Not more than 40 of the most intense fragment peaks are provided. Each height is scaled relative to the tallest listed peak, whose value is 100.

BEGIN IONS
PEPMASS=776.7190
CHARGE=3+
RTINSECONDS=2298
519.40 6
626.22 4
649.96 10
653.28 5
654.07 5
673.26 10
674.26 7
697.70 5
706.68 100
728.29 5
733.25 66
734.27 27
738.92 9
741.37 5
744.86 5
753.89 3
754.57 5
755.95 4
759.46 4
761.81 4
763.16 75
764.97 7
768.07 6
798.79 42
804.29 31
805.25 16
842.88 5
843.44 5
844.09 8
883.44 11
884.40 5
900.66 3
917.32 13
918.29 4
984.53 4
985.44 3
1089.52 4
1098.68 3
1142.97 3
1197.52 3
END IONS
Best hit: (tmt)-EQDAPITADQLLAPC(cam)DGER
Assignment confidence: 0.90
Mods: a TMT 6/10/11-plex tag on the N-terminus and carbamidomethylation on C15 | Formula: C94[13C]4H159N26[15N]O36S | Error: +3.7 ppm | Explained intensity: 77% | Cleavages seen: 7 of 18 | Protein: Malate synthase A (aceB, P08997) | Measured neutral mass: 2327.135 Da | Order taken from the database: E1-A4, P5-I6, A8-Q10, P14-R19
Peak labels: b10++ = 649.96, b4 = 673.26, b11++ = 706.68, y6 = 733.25, y6 isotope = 734.27, b12-H2O++ = 753.89, b12++ = 763.16, b13++ = 798.79, y7 = 804.29, y7 isotope = 805.25, b6 = 883.44, b6 isotope = 884.40, y8 = 917.32, y8 isotope = 918.29, b7 = 984.53

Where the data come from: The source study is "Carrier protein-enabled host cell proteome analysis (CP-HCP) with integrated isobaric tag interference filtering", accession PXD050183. The analysed material came from Escherichia coli. Sample conditions: strain: DH5-alpha; material: cell lysate digest; medium: LB broth. The peptides come from proteins digested with trypsin. Spectra were acquired by CID fragmentation; the instrument was Orbitrap Fusion. Low-resolution MS/MS; allow 0.5 m/z on fragment masses.